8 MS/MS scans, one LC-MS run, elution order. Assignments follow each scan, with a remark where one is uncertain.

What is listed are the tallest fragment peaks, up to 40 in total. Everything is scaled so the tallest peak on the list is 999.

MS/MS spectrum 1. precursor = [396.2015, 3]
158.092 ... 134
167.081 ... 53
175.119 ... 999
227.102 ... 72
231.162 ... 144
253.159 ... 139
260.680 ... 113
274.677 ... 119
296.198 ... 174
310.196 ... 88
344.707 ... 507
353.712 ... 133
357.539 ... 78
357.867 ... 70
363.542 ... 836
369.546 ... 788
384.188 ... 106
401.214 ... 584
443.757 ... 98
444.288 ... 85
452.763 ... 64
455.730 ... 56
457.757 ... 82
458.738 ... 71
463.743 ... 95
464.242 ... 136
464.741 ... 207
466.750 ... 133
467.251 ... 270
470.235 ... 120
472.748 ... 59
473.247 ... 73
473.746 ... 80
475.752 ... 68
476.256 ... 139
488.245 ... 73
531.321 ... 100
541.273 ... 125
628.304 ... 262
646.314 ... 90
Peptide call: [+304.2071]-RSAS[+79.9663]PER
Conf.: confident
Ions assigned:
mz,ion
158.092,y1-NH3
175.119,y1
227.102,int PE
231.162,b1++
274.677,b2++
310.196,b3++
344.707,b4-H3PO4++
363.542,parent-H3PO4+++
384.188,y3-NH3
401.214,y3
457.757,b6-H3PO4++
470.235,y4-H3PO4
531.321,b2-NH3
541.273,y5-H3PO4
628.304,y6-H3PO4

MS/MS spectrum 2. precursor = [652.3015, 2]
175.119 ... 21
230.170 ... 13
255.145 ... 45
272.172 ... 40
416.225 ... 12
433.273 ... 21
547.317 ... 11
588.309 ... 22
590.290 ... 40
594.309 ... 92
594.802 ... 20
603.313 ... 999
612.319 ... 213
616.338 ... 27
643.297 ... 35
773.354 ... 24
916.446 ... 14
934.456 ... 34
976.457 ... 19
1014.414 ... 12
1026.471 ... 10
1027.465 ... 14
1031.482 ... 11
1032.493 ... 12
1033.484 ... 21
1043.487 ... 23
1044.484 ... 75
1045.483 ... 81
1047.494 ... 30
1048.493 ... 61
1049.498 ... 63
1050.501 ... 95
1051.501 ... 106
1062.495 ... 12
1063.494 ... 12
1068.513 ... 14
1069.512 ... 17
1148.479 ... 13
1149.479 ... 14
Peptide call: [+304.2071]-QNS[+79.9663]SSGSPR
Conf.: fairly confident
Ions assigned:
mz,ion
175.119,y1
255.145,y2-NH3
272.172,y2
416.225,y4
433.273,b1
547.317,b2
590.290,y6
603.313,parent-H3PO4++
616.338,b3-H3PO4
643.297,parent-H2O++
773.354,y8-H3PO4
934.456,b7-H3PO4
1014.414,b7-H2O

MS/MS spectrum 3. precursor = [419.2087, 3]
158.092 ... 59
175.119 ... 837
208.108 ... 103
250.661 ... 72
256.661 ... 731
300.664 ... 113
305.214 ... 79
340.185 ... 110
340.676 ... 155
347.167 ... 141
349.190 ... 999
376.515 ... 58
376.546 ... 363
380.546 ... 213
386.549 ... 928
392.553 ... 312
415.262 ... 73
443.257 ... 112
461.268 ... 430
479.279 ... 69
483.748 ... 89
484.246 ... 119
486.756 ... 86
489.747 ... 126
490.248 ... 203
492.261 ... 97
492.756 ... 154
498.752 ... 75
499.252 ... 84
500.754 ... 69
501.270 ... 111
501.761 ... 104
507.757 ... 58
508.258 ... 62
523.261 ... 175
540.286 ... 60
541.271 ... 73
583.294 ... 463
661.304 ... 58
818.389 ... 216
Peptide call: [+304.2071]-SS[+79.9663]PPRGDR
Conf.: leaning
Alternatives: [+304.2071]-S[+79.9663]SPPRGDR (doubtful)
The site of the modification is ambiguous.
Ions assigned (best match):
mz,ion
158.092,y1-NH3
175.119,y1
300.664,y5++
305.214,cleaved tag
340.185,y6-H2O++
340.676,y6-NH3++
347.167,y3
349.190,y6++
386.549,parent-H3PO4+++
461.268,b2-H3PO4
492.261,b7-H3PO4++
523.261,int PPRGD
583.294,y5-NH3

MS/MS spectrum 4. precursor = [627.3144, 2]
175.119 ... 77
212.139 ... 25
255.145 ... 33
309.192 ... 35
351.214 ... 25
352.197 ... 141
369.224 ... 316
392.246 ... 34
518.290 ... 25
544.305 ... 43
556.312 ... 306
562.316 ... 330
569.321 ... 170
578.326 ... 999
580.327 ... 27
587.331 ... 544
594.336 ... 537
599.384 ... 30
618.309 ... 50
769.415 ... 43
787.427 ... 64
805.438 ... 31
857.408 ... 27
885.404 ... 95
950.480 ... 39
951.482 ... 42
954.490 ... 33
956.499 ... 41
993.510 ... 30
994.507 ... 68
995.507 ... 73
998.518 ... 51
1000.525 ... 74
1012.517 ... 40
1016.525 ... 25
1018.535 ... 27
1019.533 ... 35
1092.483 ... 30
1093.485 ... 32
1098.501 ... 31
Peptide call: [+304.2071]-STS[+79.9663]PQPPR
Conf.: fairly confident
Alternatives: [+304.2071]-ST[+79.9663]SPQPPR (doubtful)
The site of the modification is ambiguous.
Ions assigned (best match):
mz,ion
175.119,y1
255.145,y2-NH3
351.214,y3-H2O
352.197,y3-NH3
369.224,y3
392.246,b1
562.316,b3-H3PO4
578.326,parent-H3PO4++
594.336,y5
618.309,parent-H2O++
787.427,b5-H3PO4
857.408,a5
885.404,b5

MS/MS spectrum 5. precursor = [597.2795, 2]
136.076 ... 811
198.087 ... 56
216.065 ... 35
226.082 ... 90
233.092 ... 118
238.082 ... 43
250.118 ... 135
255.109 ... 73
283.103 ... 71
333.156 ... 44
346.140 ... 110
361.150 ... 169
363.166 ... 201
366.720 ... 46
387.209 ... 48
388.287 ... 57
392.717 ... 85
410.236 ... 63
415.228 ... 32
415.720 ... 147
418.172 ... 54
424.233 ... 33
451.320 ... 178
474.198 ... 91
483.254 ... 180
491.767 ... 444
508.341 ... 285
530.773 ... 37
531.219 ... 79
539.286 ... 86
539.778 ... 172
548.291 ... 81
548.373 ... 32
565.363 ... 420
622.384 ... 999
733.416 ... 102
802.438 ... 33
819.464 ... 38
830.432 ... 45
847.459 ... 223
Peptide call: [+42.0106]-AYS[+79.9663]QGGGK[+304.2071]
Conf.: confident
Ions assigned:
mz,ion
136.076,imm Y
346.140,b3-H3PO4
410.236,y6-H3PO4++
451.320,y1
474.198,b4-H3PO4
491.767,y7-H3PO4++
508.341,y2
531.219,b5-H3PO4
548.291,parent-H3PO4++
565.363,y3
622.384,y4
733.416,y5-NH3
819.464,y6-H3PO4

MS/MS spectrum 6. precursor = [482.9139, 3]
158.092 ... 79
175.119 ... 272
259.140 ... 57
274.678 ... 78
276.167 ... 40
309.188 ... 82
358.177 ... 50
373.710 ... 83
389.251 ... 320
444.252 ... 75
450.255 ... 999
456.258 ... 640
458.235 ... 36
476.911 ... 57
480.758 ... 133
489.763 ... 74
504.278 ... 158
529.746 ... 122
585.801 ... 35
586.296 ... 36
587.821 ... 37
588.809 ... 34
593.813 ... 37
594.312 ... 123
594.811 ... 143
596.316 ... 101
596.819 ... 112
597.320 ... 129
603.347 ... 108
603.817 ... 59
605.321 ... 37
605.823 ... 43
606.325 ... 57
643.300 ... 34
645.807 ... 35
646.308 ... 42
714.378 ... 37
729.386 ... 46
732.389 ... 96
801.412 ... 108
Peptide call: [+304.2071]-SRS[+79.9663]EVDLTR
Conf.: fairly confident
Ions assigned:
mz,ion
158.092,y1-NH3
175.119,y1
259.140,y2-NH3
274.678,b2++
276.167,y2
309.188,b3-H3PO4++
358.177,b3++
373.710,b4-H3PO4++
389.251,y3
450.255,parent-H3PO4+++
476.911,parent-H2O+++
480.758,b6-H3PO4++
504.278,y4
529.746,b6++
587.821,b8-H3PO4++
603.347,y5
714.378,y6-H2O
732.389,y6
801.412,y7-H3PO4

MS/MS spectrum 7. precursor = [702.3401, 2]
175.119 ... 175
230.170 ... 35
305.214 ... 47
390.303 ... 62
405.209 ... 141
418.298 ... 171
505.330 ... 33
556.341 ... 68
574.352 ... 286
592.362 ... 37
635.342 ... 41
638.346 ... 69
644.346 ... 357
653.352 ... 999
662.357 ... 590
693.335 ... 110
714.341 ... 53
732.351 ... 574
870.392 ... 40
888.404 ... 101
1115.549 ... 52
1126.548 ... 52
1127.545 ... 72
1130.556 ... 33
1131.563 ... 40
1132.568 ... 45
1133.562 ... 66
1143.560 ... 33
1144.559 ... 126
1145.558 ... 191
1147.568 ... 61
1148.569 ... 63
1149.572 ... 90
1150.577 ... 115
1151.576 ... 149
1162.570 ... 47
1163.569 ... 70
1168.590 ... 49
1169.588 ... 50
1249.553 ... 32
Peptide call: [+304.2071]-ISS[+79.9663]PTETER
Conf.: confident
Ions assigned:
mz,ion
175.119,y1
305.214,cleaved tag
390.303,a1
405.209,y3
418.298,b1
505.330,b2
574.352,b3-H3PO4
653.352,parent-H3PO4++
693.335,parent-H2O++
714.341,y6-H2O
732.351,y6
888.404,y8-H3PO4

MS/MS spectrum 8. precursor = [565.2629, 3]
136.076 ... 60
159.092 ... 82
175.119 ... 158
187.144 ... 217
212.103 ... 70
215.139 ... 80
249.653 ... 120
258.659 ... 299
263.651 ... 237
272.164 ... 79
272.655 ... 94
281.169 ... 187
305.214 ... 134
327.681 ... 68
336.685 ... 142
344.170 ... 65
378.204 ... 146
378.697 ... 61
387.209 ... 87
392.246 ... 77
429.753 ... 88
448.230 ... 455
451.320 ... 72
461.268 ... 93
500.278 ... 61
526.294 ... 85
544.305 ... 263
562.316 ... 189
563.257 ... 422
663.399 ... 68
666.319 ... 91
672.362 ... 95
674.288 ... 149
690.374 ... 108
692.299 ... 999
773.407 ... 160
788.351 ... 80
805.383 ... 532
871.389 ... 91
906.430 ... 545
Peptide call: [+304.2071]-SS[+79.9663]TQTLEDSWR
Conf.: fairly confident
Alternatives: [+304.2071]-SST[+79.9663]QTLEDSWR (doubtful)
The site of the modification is ambiguous.
Ions assigned (best match):
mz,ion
159.092,imm W
175.119,y1
187.144,int TL-CO
215.139,int TL
305.214,cleaved tag
344.170,y2-NH3
392.246,b1
448.230,y3
461.268,b2-H3PO4
562.316,b3-H3PO4
563.257,y4
674.288,y5-H2O
690.374,b4-H3PO4
692.299,y5
788.351,b4
805.383,y6
871.389,b5-H2O
906.430,y7

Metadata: organism=Homo sapiens. The sample: run type: fraction series; extract: Fe-NTA phosphopeptide enrichment; fraction: 19. The peptides come from proteins digested with trypsin. Note that the data were acquired on Orbitrap Ascend with HCD fragmentation.